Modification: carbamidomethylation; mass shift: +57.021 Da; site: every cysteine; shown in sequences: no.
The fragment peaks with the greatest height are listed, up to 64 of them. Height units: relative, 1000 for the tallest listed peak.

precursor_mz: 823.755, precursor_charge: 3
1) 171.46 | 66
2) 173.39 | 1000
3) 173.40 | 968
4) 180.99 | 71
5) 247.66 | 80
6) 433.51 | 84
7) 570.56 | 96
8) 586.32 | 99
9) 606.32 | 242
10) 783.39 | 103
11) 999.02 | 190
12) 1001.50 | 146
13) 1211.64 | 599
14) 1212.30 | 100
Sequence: GNLGMAM(+15.99)QGLAVVPLFAGWDLHR 0.55; another sequence or form 0.45
Precursor neutral mass: 2468.243 Da
What each peak is:
1) 171.46 | 66 (?)
2) 173.39 | 1000 (?)
3) 173.40 | 968 (?)
4) 180.99 | 71 (?)
5) 247.66 | 80 (?)
6) 433.51 | 84 (?)
7) 570.56 | 96 (?)
8) 586.32 | 99 (?)
9) 606.32 | 242 (y10 2+)
10) 783.39 | 103 (y6)
11) 999.02 | 190 (y18 2+)
12) 1001.50 | 146 (y8)
13) 1211.64 | 599 (y10)
14) 1212.30 | 100 (?)

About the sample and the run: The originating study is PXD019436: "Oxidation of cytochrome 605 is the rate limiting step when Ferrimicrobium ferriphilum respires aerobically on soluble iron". Sample origin: Ferrimicrobium acidiphilum DSM 19497. Conditions of this sample: run type: fraction series; strain: DSM 19497; material: cells; fraction: basic reverse phase fraction 06. The peptides come from proteins digested with trypsin. Spectra from Orbitrap Fusion, fragmentation method HCD.